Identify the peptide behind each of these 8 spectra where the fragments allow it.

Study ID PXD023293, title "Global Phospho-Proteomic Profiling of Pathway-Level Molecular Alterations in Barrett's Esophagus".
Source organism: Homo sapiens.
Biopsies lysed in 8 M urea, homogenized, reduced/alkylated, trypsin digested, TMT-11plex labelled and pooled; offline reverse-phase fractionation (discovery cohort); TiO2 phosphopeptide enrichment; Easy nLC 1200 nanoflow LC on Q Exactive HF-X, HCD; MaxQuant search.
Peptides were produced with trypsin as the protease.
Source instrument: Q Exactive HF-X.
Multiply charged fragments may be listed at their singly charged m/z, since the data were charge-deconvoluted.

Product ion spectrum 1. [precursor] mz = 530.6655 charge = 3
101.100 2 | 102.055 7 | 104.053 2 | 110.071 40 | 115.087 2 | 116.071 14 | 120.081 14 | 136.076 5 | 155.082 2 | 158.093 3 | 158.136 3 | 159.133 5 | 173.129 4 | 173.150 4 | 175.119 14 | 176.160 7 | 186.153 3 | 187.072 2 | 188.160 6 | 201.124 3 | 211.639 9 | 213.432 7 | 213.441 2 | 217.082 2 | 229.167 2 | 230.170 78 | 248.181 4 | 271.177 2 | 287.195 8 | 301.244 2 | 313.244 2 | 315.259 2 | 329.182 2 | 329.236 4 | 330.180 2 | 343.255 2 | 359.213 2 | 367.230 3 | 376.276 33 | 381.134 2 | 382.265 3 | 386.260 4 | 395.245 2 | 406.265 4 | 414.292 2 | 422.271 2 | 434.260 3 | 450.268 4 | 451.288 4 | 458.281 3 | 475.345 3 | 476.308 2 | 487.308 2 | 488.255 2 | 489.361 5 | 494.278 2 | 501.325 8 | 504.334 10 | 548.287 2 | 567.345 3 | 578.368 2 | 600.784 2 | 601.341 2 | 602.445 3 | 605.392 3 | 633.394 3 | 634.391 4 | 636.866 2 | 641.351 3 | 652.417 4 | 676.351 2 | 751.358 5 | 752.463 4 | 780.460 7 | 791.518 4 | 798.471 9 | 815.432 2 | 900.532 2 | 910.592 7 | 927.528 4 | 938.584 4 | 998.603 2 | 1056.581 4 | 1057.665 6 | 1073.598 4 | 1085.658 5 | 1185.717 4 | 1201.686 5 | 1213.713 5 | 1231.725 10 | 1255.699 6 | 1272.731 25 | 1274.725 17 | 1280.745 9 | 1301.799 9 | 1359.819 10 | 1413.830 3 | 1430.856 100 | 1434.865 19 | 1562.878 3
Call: [+229.1629]-GFK[+229.1629]FFQK[+229.1629] via the M+1 peak
P(correct): 0.85
Alternative assignments: none of these (confidence 0.15)
Cleavages seen: 6 of 6 | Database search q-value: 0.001 | Protein: Polypyrimidine tract-binding protein 1 (PTBP1, P26599)
Peak assignments: imm F 120.081; tag ion 230.170; b1 287.195; y1 376.276; a2 406.265; b2 434.260; y2-NH3 487.308; y2 504.334; y5 2+ 578.368; y3-H2O 633.394; y4-H2O 780.460; b3 791.518; y4 798.471; a4 910.592; b4 938.584; a5 1057.665; b5 1085.658; a6 1185.717; b6 1213.713

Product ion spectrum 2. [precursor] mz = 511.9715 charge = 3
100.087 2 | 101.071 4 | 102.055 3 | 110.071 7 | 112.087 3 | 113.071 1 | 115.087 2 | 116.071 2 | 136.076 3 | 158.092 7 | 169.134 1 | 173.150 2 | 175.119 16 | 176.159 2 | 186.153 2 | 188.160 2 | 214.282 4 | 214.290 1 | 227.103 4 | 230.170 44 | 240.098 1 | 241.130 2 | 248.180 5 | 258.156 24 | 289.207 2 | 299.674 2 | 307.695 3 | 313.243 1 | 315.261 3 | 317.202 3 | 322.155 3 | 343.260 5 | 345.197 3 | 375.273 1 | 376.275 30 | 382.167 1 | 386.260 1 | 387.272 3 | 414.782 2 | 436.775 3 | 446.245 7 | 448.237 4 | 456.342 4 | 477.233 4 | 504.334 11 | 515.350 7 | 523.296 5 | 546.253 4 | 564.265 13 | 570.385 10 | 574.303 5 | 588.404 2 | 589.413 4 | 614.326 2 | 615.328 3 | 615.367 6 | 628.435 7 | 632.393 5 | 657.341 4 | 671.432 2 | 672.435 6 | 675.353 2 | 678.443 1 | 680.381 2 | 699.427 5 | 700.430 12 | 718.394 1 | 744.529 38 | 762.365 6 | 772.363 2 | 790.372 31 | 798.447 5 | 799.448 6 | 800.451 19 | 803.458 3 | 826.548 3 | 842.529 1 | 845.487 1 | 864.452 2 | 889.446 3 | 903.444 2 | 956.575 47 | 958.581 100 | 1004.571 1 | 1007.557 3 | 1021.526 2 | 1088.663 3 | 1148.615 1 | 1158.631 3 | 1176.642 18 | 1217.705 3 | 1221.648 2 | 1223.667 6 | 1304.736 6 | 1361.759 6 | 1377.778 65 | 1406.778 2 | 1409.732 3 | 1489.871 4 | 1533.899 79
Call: [+229.1629]-SEQTDVLRK[+229.1629]
P(correct): 0.99
Mass error: -0.1 ppm | Cleavages seen: 7 of 8 | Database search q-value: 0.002 | Protein: Phospholipase B-like 1 (PLBD1, Q6P4A8)
Peak assignments: imm Q 101.071; imm E 102.055; imm R-NH3 112.087; tag ion 230.170; a1 289.207; b1 317.202; y1 376.275; b2 446.245; y2-NH3 515.350; b3 574.303; y3-NH3 628.435; b4-H2O 657.341; b4 675.353; y4 744.529; b5-H2O 772.363; b5 790.372; y5-NH3 842.529; b6 889.446; y7 1088.663; b8 1158.631; y8 1217.705; precursor 1533.899

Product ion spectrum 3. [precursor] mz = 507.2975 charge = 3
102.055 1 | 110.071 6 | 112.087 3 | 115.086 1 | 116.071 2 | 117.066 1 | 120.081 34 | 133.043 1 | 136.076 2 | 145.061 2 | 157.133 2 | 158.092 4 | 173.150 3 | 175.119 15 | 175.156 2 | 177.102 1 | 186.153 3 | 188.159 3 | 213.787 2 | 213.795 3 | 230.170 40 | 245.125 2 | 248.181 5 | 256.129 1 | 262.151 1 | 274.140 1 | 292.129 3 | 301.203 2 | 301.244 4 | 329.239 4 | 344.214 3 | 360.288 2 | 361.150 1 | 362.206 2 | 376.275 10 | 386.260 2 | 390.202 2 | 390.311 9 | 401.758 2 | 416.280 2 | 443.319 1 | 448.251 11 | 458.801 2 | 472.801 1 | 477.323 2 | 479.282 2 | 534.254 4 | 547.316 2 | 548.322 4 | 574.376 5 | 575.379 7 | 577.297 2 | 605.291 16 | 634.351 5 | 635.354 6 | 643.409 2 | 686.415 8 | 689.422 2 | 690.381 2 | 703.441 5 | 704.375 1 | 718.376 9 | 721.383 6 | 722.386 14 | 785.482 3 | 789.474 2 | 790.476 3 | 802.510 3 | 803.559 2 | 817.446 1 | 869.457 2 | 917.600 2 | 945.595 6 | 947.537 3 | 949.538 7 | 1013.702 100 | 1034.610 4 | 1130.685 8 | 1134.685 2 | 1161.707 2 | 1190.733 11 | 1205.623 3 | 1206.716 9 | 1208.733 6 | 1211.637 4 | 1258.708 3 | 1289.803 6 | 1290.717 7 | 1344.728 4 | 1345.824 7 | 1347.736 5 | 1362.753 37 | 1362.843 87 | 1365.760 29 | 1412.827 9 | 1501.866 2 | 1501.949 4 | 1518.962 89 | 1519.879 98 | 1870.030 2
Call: [+229.1629]-C[+57.0215]GSAIVGGGK[+229.1629]R
P(correct): 0.80
Alternative assignments: none of these (confidence 0.20)
Peak assignments: imm R-NH3 112.087; imm C(cam) 133.043; y1-NH3 158.092; y1 175.119; tag ion 230.170; a1 362.206; b1 390.202; y6 2+ 401.758; b3 534.254; a4 577.297; b4 605.291; y5-NH3 686.415; a5 690.381; y5 703.441; b5 718.376; y6-NH3 785.482; y6 802.510; b6 817.446; y10 1130.685; precursor 1519.879

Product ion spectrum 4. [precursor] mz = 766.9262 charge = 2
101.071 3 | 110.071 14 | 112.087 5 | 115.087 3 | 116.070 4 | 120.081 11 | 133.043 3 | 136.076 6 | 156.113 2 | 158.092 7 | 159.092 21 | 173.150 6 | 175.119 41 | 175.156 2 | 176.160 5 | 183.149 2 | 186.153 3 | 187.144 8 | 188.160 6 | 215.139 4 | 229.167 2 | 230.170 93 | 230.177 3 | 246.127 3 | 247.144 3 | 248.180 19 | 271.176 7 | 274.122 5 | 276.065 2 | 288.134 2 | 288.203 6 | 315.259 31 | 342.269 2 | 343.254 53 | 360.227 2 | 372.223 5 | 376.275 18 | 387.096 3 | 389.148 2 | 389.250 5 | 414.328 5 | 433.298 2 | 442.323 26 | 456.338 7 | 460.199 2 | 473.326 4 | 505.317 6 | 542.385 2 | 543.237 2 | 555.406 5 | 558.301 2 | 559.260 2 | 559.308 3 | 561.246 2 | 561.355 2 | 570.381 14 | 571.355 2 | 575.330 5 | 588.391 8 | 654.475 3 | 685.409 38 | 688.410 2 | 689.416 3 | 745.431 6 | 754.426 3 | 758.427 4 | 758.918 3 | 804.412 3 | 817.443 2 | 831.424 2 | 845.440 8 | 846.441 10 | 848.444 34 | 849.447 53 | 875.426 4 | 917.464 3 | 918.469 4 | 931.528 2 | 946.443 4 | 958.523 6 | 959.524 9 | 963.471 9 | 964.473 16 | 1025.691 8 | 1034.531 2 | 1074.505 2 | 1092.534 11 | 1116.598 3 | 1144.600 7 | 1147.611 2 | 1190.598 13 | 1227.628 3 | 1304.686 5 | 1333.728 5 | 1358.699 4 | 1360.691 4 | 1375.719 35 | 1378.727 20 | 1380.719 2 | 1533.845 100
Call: [+229.1629]-LVQN[+0.9840]C[+57.0215]LWTLR
P(correct): 0.99
Mass error: -0.3 ppm | Cleavages seen: 9 of 9 | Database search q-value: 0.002
Peak assignments: imm Q 101.071; imm R-NH3 112.087; imm C(cam) 133.043; y1-NH3 158.092; imm W 159.092; y1 175.119; tag ion 230.170; y2-NH3 271.176; y2 288.203; a1 315.259; b1 343.254; y3-NH3 372.223; int. N[+0.9840]C[+57.0215]L 389.148; y3 389.250; a2 414.328; b2 442.323; int. C[+57.0215]LW 460.199; a3 542.385; y4-NH3 558.301; int. C[+57.0215]LWT 561.246; b3 570.381; y4 575.330; b4 685.409; y5 688.410; a5 817.443; y6-NH3 831.424; b5 845.440; y6 848.444; y7-NH3 946.443; b6 958.523; y7 963.471; y8-NH3 1074.505; b7 1144.600; y9 1190.598; b8-H2O 1227.628

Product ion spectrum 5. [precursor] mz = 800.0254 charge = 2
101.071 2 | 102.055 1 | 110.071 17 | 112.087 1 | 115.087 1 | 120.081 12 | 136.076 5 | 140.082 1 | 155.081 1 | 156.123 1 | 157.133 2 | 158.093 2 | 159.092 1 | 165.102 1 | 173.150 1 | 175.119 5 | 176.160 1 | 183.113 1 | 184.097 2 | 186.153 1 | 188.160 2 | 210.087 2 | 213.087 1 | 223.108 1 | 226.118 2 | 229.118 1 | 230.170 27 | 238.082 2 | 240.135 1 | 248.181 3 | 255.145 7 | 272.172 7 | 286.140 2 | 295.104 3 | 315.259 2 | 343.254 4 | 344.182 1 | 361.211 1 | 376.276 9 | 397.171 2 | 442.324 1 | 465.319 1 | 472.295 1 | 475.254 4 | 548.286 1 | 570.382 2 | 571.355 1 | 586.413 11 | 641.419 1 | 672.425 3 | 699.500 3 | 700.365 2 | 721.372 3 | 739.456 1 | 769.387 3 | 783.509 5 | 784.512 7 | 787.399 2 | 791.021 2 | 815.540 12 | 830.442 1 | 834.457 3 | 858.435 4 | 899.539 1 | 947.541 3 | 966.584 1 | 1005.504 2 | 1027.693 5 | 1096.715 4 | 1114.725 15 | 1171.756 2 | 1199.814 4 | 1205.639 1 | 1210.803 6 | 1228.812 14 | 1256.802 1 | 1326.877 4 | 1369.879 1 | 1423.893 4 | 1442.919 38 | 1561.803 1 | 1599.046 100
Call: [+229.1629]-LK[+229.1629]DIVSLVPR via the M+1 peak
P(correct): 0.99
Cleavages seen: 6 of 9 | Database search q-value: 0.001 | Protein: Fatty acid CoA ligase Acsl3 (ACSL3, O95573)
Peak assignments: imm R-NH3 112.087; y1-NH3 158.093; y1 175.119; tag ion 230.170; y2-NH3 255.145; y2 272.172; a1 315.259; b1 343.254; y5 571.355; y7 783.509; y7 isotope 784.512; b3 815.540; b5 1027.693; b6-H2O 1096.715; b6 1114.725; b8 1326.877

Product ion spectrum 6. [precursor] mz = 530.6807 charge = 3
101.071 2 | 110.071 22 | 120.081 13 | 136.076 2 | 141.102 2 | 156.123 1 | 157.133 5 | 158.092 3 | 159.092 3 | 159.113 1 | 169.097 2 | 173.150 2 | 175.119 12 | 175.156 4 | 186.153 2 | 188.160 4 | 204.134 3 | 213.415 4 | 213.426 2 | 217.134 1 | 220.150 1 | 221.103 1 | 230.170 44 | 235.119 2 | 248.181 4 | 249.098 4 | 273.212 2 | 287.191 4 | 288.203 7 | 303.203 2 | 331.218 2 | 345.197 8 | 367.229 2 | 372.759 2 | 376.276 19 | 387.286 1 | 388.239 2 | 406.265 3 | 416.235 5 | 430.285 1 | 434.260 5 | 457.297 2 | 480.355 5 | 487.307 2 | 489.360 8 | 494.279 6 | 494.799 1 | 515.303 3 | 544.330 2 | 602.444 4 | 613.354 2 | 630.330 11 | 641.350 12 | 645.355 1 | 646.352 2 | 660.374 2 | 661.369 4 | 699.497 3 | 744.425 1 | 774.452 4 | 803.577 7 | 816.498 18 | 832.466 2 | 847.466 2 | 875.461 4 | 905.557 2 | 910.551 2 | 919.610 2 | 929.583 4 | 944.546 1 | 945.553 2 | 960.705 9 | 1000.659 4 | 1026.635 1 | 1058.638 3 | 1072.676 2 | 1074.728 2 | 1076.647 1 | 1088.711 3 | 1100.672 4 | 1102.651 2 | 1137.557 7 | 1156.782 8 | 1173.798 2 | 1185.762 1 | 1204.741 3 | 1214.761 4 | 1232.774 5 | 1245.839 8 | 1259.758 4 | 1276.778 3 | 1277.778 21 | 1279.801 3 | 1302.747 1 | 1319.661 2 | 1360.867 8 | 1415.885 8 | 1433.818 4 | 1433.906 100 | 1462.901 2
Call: [+229.1629]-DAVDK[+229.1629]LLK[+229.1629] via the M+1 peak
P(correct): 0.90
Cleavages seen: 7 of 7 | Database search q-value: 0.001 | Protein: Protein S100-P (S100P, P25815)
Peak assignments: tag ion 230.170; b1 345.197; y1 376.276; a2 388.239; b2 416.235; y4 2+ 480.355; a3 487.307; y2 489.360; b3 515.303; y3 602.444; b4 630.330; a6 1072.676; y5 1074.728; b6 1100.672; y6-NH3 1156.782; y6 1173.798

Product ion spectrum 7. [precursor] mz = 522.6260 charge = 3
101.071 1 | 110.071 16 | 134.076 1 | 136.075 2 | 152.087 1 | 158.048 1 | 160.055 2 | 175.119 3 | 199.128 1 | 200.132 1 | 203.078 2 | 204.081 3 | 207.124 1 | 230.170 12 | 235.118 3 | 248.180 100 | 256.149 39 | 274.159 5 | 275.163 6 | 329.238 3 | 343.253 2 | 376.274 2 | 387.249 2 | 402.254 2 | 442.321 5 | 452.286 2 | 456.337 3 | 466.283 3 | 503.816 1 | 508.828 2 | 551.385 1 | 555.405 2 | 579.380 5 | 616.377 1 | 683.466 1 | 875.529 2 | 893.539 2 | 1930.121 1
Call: [+229.1629]-VIHLSNLPHSGY
P(correct): 0.75
Alternative assignments: none of these (confidence 0.25)
Peak assignments: imm H 110.071; imm Y 136.075; tag ion 230.170; b1 329.238; b2 442.321; b7 2+ 503.816; a3 551.385; b3 579.380; b6-H2O 875.529; b6 893.539

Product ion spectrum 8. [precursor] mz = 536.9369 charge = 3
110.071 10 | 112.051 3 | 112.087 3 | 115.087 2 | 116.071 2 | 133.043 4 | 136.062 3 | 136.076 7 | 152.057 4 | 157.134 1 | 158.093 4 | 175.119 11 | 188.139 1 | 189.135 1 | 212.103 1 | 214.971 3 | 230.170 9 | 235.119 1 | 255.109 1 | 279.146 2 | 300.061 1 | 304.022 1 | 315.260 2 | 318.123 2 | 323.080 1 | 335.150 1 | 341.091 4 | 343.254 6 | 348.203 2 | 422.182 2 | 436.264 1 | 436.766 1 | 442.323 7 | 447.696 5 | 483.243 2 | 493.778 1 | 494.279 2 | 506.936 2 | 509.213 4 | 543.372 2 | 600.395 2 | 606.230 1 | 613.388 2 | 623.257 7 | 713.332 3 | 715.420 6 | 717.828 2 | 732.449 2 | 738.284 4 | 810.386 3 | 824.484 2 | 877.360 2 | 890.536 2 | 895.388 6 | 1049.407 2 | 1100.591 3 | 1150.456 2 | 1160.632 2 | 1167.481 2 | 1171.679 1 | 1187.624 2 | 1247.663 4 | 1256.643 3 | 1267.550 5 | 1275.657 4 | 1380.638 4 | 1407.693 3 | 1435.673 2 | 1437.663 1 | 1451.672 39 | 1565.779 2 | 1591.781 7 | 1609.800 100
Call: [+229.1629]-LVTGDRN[+0.9840]NSSC[+57.0215]R
P(correct): 0.99
Mass error: +0.0 ppm | Cleavages seen: 11 of 11 | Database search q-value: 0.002 | Protein: Gap junction alpha-1 protein (GJA1, P17302)
Peak assignments: imm R-NH3 112.087; imm C(cam) 133.043; y1-NH3 158.093; y1 175.119; tag ion 230.170; y4 2+ 255.109; a1 315.260; y2-NH3 318.123; y2 335.150; b1 343.254; y3 422.182; b6 2+ 436.264; b2 442.323; y7 2+ 447.696; b7 2+ 493.778; y4 509.213; b3 543.372; b4 600.395; y5-NH3 606.230; y5 623.257; b5 715.420; y6 738.284; y7-NH3 877.360; y9-NH3 1049.407; b8 1100.591; y10-NH3 1150.456; y10 1167.481; b9 1187.624; b10-H2O 1256.643